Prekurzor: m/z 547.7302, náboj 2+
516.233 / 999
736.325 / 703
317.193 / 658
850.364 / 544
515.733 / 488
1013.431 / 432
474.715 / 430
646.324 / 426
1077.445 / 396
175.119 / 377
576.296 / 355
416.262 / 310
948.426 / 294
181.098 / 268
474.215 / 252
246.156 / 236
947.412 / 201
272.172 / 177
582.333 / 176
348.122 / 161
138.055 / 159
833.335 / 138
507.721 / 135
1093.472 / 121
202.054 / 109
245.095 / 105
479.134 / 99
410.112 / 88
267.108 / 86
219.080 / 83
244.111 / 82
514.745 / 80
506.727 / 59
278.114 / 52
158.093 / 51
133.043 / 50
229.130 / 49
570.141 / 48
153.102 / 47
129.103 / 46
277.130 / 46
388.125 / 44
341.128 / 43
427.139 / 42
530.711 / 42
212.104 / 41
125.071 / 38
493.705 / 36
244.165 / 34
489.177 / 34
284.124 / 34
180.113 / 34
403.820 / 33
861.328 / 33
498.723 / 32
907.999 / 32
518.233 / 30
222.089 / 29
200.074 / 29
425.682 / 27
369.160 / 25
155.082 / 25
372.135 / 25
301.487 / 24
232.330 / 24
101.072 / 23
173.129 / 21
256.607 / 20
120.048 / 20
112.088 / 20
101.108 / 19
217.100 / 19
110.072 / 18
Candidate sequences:
1. M(ox)PNC(cam)C(cam)VAAR	99%
Modifications: oxidation on M1, carbamidomethylation on C4 and carbamidomethylation on C5
Elemental formula: C41H71N15O14S3
Theoretical neutral mass: 1093.4467 Da
Mass error: -0.8 ppm
Explained intensity: 47%
Bonds covered: 8 of 8
Source protein: GH20441p (Dmel\CG4691, Q9V3K5)
Protein's organism: Drosophila melanogaster
Identified fragments:
736.325: y6
317.193: y3
850.364: y7
515.733: parent-CH4SO^2+
175.119: y1
576.296: y5
416.262: y4
181.098: b2-CH4SO
474.215: y8^2+
246.156: y2
947.412: y8
833.335: y7-NH3
245.095: b2
158.093: y1-NH3
133.043: imm C(cam)
229.130: y2-NH3
341.128: b3-H2O
425.682: y7^2+
372.135: int. PNC(cam)
120.048: a1
112.088: imm R-NH3
217.100: a2

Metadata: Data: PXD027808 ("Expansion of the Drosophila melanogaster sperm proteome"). Species: Drosophila melanogaster. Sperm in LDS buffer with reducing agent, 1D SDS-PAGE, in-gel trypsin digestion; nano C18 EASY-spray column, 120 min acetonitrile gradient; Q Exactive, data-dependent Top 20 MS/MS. Sample details: strain: w1118; material: sperm from seminal vesicles; time: 7 days old; medium: cornmeal medium. Protein cleavage by trypsin. The mass spectrometer used for acquisition was Q Exactive.